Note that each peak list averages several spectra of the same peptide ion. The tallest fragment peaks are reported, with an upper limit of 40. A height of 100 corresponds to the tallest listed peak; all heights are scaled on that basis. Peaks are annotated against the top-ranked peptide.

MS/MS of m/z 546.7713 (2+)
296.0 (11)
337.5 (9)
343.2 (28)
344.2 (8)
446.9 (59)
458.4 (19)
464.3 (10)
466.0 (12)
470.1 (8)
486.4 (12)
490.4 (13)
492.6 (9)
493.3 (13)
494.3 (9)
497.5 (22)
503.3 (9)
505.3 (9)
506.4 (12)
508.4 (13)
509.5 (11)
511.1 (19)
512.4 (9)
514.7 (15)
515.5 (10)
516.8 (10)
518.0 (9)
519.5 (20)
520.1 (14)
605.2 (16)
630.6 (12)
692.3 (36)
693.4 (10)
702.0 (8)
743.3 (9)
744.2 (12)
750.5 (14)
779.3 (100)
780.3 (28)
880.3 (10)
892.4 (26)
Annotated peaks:
| m/z | ion |
|---|---|
| 343.2 | y3 +PAR |
| 605.2 | y5 +M(+15.99)D |
| 692.3 | y6 +S |
| 779.3 | y7 +S |
| 892.4 | y8 +I |
| 446.9 | y8 2+ |
| 490.4 | y9 2+ +S |
| 693.4 | y6 isotope |
| 780.3 | y7 isotope |
Sequences that fit:
* LSISSM(+15.99)DPAR	99%
Mods: oxidation on M6
Molecular formula: C44H77N13O17S
Matched intensity: 46%
Bond coverage: 6 of 9
Stretches of unproven order: M6-D7, P8-R10

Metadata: The sample under study is from Schizosaccharomyces pombe. Peptides were fragmented with CID. Fragments were measured at unit resolution, so match them within 0.5 m/z.